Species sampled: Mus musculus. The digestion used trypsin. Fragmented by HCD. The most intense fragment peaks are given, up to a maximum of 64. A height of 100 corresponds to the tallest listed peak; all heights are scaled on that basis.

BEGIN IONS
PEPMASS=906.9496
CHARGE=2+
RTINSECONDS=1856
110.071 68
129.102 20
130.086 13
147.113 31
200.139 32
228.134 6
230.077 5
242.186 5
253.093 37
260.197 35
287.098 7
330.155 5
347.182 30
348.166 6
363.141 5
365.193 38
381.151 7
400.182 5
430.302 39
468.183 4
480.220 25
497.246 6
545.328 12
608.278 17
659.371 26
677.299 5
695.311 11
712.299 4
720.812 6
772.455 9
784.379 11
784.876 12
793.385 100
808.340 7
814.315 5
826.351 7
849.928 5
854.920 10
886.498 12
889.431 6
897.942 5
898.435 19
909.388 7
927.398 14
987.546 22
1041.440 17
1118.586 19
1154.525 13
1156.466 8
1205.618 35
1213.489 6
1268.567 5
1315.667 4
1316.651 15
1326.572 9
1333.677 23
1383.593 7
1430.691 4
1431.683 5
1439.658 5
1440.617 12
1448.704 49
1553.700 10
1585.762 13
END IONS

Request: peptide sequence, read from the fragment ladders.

With m/z 906.9496 and charge 2+, the precursor has a neutral mass of 1811.885 Da.

Reading from the C-terminal end, the y series starts at water plus a proton (19.018):
y1 147.113: +128.095 = K
y2 260.197: +113.084 = L/I
y4 430.302: +170.105 = possibly A + V, or G + L/I
y5 545.328: +115.026 = D
y6 659.371: +114.043 = N
y7 772.455: +113.084 = L/I
y8 886.498: +114.043 = N
y9 987.546: +101.048 = T
y10 1118.586: +131.040 = M
y11 1205.618: +87.032 = S
y12 1333.677: +128.059 = Q
y13 1448.704: +115.027 = D
y14 1585.762: +137.058 = H
Whole peptide (MH+) minus the last y ion: 227.13 = possibly A + R, or L/I + N, or Q + V

For the b series, read from the N-terminus and start from a proton (1.007):
b2 228.134: +227.127 = possibly A + R, or L/I + N, or Q + V
b3 365.193: +137.059 = H
b4 480.220: +115.027 = D
b5 608.278: +128.058 = Q
b6 695.311: +87.033 = S
b7 826.351: +131.040 = M
b8 927.398: +101.047 = T
b9 1041.440: +114.042 = N
b10 1154.525: +113.085 = L/I
b11 1268.567: +114.042 = N
b12 1383.593: +115.026 = D
b13 1440.617: +57.024 = G
b14 1553.700: +113.083 = L/I
Difference between MH+ less water and the last b ion: 241.18 = possibly K + L/I

Sequence with mass gaps: [227.127]HDQSMTNLNDGLLK. Any L could be I.

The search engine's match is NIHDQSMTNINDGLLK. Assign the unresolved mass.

The gap of 227.127 is NI, calculated 227.127.
Total: 1811.884 Da calculated, 1811.885 Da from the precursor.

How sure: high, 99%
Annotation:
m/z 110.07: H immonium
m/z 129.10: y1-H2O
m/z 130.09: y1-NH3
m/z 147.11: y1
m/z 200.14: a2
m/z 228.13: b2
m/z 230.08: internal ND
m/z 242.19: y2-H2O
m/z 253.09: internal HD
m/z 260.20: y2
m/z 287.10: internal NDG
m/z 347.18: b3-H2O
m/z 348.17: b3-NH3
m/z 365.19: b3
m/z 381.15: internal HDQ
m/z 400.18: internal INDG
m/z 430.30: y4
m/z 468.18: internal HDQS
m/z 480.22: b4
m/z 545.33: y5
m/z 608.28: b5
m/z 659.37: y6
m/z 677.30: b6-H2O
m/z 695.31: b6
m/z 712.30: b13-NH3++
m/z 720.81: b13++
m/z 772.46: y7
m/z 784.38: y14-H2O++
m/z 784.88: y14-NH3++
m/z 793.39: y14++
m/z 808.34: b7-H2O
m/z 826.35: b7
m/z 849.93: y15++
m/z 886.50: y8
m/z 897.94: parent-H2O++
m/z 898.44: parent-NH3++
m/z 909.39: b8-H2O
m/z 927.40: b8
m/z 987.55: y9
m/z 1041.44: b9
m/z 1118.59: y10
m/z 1154.53: b10
m/z 1205.62: y11
m/z 1268.57: b11
m/z 1315.67: y12-H2O
m/z 1316.65: y12-NH3
m/z 1333.68: y12
m/z 1383.59: b12
m/z 1430.69: y13-H2O
m/z 1431.68: y13-NH3
m/z 1440.62: b13
m/z 1448.70: y13
m/z 1553.70: b14
m/z 1585.76: y14